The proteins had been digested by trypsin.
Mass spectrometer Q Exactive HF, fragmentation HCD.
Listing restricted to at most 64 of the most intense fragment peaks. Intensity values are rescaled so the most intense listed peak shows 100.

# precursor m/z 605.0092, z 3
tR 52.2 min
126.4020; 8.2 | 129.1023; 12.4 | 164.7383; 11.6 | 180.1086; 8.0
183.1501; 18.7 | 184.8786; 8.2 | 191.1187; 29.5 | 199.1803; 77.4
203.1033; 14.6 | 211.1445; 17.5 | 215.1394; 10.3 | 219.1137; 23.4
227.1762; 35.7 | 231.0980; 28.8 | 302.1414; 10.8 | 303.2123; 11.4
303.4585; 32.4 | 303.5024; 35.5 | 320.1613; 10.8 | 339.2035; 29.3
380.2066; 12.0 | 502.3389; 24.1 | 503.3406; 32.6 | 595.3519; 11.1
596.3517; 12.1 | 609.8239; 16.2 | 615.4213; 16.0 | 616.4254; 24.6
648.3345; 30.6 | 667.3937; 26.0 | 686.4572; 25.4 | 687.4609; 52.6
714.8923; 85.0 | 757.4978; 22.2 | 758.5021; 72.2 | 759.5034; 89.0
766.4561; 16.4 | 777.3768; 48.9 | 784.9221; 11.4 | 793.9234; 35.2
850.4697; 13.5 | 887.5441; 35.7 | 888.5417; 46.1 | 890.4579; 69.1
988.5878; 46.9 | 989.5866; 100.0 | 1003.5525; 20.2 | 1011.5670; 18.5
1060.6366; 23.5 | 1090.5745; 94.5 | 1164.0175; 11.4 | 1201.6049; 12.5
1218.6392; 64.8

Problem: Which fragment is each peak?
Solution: 303.21 = y2+, 648.33 = y5+, 777.38 = y6+, 890.46 = y7+, 1003.55 = y8+, 1090.57 = y9+, 1218.64 = y10+, 609.82 = y10++, 714.89 = y12++, 793.92 = y14++, 850.47 = y15++, 227.18 = b2+, 129.10 = y1-H2O+, 1201.60 = y10-NH3+, 784.92 = y14-H2O++, 199.18 = a2+, 339.20 = PIQ internal

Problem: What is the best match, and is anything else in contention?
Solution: ILGTPIQSIIETEDRK
Posterior probability: 99%

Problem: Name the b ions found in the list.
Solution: b2.

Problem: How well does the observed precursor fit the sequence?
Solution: Expected m/z 605.0070; deviation +3.6 ppm.